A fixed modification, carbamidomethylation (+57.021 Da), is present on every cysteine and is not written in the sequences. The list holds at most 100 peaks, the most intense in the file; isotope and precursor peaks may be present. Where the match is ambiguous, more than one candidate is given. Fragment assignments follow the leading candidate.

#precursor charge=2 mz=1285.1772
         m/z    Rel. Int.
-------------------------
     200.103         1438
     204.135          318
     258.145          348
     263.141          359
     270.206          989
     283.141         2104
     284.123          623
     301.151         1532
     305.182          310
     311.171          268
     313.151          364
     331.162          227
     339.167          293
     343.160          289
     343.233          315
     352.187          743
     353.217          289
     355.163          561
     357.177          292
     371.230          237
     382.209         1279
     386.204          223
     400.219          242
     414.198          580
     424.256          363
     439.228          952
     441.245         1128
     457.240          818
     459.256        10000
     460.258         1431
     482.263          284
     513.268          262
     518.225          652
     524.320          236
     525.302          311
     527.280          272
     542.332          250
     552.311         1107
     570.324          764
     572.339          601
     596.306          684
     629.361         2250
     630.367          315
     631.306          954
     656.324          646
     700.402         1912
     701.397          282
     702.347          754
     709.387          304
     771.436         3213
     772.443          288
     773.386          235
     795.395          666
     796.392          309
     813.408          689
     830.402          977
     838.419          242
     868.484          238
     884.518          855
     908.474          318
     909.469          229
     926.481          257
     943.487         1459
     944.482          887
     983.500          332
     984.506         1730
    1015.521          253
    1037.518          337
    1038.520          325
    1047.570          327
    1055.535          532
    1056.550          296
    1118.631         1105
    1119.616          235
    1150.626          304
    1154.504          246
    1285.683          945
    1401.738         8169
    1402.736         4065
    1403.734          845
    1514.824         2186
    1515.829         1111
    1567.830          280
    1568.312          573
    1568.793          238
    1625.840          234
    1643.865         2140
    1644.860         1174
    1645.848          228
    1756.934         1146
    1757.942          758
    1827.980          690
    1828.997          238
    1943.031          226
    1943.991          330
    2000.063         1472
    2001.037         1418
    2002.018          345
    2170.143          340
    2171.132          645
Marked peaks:
200.103: b2
204.135: y2
258.145: int. TVG
283.141: b3-18
284.123: b3-17
301.151: b3
305.182: y3
313.151: int. PGTG
343.160: int. GIGD
355.163: int. PADA
357.177: int. IGDA
371.230: int. TVGI
382.209: b4-18
386.204: int. QTVG
400.219: b4
439.228: b5-18
441.245: y5-18
457.240: b5
459.256: y5
460.258: y5 13C
518.225: int. PADAY
542.332: a6
552.311: b6-18
570.324: b6
572.339: y6
629.361: y7
630.367: y7 13C
631.306: int. PADAYI
700.402: y8
771.436: y9
772.443: y9 13C
795.395: b9-18
796.392: b9-18 13C
813.408: b9
884.518: y10
908.474: b10-18
1037.518: b11-18
1038.520: b11-18 13C
1055.535: b11
1118.631: y12
1401.738: y15
1402.736: y15 13C
1403.734: y15 13C2
1514.824: y16
1515.829: y16 13C
1625.840: y17-18
1643.865: y17
1644.860: y17 13C
1756.934: y18
1757.942: y18 13C
1827.980: y19
1828.997: y19 13C
1943.031: y20
2170.143: y23
2171.132: y23 13C
Possible sequences:
  AQTVGIGDAIELPADAYIAAGLPGTGK	almost certain, 99%
Theoretical neutral mass: 2568.3435 Da
Mass error: -1.4 ppm
Matched intensity: 75%
Bonds covered: 20 of 26
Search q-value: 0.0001
Taxon: Myxococcus xanthus
Stretches of unproven order: A1-Q2, P13-D15, A16-Y17, P23-G24, G26-K27

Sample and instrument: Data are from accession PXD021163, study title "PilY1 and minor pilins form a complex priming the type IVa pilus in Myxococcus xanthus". The material is from Myxococcus xanthus DK 1622. Sample details: strain: DK1622 derivative. Digest: trypsin. The instrument was Q Exactive.